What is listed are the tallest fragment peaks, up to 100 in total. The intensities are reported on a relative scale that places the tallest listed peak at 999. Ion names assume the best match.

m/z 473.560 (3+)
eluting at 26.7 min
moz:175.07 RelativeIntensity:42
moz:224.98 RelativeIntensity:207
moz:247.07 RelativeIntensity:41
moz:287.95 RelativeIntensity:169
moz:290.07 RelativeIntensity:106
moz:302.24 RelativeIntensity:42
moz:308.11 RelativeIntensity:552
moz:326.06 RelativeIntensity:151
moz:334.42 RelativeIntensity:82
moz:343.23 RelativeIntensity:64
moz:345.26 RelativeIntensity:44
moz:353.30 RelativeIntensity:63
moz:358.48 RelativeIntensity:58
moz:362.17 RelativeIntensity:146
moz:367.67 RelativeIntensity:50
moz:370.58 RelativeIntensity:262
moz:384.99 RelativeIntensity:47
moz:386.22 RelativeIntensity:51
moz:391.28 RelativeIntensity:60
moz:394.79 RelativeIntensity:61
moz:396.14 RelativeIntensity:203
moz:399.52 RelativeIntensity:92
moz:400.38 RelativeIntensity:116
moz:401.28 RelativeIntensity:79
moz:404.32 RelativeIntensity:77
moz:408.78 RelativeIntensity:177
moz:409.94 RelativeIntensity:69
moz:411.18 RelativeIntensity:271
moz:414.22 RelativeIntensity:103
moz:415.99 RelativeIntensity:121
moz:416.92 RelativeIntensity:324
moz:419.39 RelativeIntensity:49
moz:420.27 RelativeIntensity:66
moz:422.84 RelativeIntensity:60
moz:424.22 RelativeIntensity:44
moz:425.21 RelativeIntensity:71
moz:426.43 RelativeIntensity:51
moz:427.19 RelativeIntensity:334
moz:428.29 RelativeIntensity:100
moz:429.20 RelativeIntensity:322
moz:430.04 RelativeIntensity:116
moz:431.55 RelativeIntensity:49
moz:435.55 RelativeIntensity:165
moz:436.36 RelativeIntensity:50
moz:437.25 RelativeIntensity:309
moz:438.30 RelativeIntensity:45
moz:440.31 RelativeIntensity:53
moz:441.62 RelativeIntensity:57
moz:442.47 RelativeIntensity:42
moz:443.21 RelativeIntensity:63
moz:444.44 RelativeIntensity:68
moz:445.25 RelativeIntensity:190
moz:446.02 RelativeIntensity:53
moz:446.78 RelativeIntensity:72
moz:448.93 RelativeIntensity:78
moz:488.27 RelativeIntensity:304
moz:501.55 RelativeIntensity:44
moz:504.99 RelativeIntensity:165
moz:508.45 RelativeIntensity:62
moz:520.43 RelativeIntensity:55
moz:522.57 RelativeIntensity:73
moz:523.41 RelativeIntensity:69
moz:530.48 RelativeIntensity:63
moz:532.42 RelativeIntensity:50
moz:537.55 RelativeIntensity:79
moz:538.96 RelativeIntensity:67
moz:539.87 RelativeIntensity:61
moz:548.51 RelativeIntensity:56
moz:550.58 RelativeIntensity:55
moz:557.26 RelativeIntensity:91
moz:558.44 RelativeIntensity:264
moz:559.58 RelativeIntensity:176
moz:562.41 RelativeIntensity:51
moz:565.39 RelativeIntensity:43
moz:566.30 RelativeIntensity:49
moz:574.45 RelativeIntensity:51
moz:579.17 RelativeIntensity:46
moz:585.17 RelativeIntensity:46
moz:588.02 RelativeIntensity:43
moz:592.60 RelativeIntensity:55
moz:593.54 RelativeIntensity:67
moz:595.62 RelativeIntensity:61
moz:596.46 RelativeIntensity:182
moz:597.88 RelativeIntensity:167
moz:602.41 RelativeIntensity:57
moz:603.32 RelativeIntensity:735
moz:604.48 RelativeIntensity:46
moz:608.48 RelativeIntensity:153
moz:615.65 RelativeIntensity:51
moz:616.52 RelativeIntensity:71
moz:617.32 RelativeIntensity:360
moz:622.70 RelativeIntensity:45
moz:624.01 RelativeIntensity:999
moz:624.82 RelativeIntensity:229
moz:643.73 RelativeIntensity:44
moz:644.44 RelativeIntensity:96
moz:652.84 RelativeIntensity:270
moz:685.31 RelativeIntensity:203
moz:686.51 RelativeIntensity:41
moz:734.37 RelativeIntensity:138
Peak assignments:
175.07 → y1
488.27 → y4
603.32 → y5
734.37 → y6
617.32 → y10²⁺
652.84 → y11²⁺
429.20 → b5
557.26 → b6
685.31 → b7
408.78 → b8²⁺
411.18 → b5-H2O
430.04 → b5 M+1
604.48 → y5 M+1
686.51 → b7 M+1
Call: GGADKQQMDAELR (confidence 99%)
Modified residues: none
Formula: C56H95N19O22S
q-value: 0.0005

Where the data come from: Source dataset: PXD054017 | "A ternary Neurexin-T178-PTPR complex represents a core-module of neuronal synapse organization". Species in the dataset: Mus musculus and Rattus norvegicus. Experimental condition: material: brain membrane fraction; genotype: NRX3 knockout; treatment: affinity purification with anti-NRX3; method: Orbitrap Elite, CID top10. Protein cleavage by trypsin. Fragmented by CID. Fragment tolerance: 0.5 m/z.